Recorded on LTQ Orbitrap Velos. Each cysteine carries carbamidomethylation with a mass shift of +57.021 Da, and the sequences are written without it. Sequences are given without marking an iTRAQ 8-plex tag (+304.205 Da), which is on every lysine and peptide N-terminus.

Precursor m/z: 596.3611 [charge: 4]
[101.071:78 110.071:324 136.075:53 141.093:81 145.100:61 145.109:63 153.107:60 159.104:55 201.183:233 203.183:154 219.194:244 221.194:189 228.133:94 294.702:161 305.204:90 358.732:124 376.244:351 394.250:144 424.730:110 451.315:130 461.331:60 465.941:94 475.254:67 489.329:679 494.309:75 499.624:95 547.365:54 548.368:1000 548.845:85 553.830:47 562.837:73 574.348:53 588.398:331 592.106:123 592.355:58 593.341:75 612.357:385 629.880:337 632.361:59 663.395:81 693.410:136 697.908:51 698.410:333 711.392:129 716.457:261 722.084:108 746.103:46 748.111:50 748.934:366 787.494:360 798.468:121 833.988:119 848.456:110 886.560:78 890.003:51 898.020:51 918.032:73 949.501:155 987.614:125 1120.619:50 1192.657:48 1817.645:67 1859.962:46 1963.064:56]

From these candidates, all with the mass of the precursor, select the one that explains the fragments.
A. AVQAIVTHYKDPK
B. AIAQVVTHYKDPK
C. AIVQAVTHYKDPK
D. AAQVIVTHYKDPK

Final answer: C, AIVQAVTHYKDPK. Number of matched b and y ions: 16 for A, 17 for B, 21 for C and 16 for D.

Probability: 0.99
Labelled peaks: imm Q (101.071), imm H (110.071), imm Y (136.075), int VQ (228.133), b1 (376.244), y1 (451.315), a2 (461.331), y6+++ (465.941), b2 (489.329), y7+++ (499.624), y2 (548.368), b8-H2O++ (553.830), b8++ (562.837), b3 (588.398), parent-NH3++++ (592.106), parent-NH3++++ isotope (592.355), b11+++ (612.357), y5++ (629.880), y3 (663.395), y6++ (698.410), int YKD (711.392), b4 (716.457), y7++ (748.934), b5 (787.494), y8++ (798.468), y9++ (833.988), int HYKD (848.456), b6 (886.560), y10++ (898.020), b11++ (918.032), b7 (987.614)